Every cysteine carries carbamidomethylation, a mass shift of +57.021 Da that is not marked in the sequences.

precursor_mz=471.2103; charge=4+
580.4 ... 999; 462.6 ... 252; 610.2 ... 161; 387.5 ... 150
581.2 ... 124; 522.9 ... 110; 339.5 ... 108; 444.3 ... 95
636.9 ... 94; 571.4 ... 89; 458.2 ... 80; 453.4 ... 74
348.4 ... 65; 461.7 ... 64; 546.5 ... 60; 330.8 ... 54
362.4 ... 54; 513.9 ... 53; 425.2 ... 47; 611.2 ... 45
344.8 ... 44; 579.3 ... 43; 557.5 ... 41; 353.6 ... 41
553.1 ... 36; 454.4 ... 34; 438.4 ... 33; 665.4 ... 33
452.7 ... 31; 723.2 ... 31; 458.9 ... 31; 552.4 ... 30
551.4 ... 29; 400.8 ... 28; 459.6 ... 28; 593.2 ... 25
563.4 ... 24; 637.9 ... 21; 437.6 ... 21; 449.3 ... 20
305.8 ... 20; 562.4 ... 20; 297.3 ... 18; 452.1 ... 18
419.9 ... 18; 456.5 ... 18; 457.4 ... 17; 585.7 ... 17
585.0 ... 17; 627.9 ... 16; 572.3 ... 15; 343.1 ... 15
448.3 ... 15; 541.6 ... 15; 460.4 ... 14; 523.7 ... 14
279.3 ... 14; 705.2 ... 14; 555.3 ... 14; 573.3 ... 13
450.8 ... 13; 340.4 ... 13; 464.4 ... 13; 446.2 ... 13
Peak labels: 458.2 -> y8++, 522.9 -> y9++, 580.4 -> y10++, 387.5 -> y10+++, 636.9 -> y11++, 665.4 -> y12++, 553.1 -> b5+, 571.4 -> y10-H2O++, 610.2 -> b6+ or b11++
Best candidate: GHENDGLDEDHTAKSEK, 99%
Mods: none; Formula: C75H116N24O33; Precursor mass error: -0.8 ppm; Explained intensity: 46%; Bonds covered: 5 of 16; Organism: Magallana gigas; Measured neutral mass: 1880.812 Da

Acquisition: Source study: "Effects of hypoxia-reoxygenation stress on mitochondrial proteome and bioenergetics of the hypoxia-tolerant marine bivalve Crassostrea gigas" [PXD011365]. Sample: Magallana gigas. Cleaved with trypsin. Fragment tolerance: 0.5 m/z.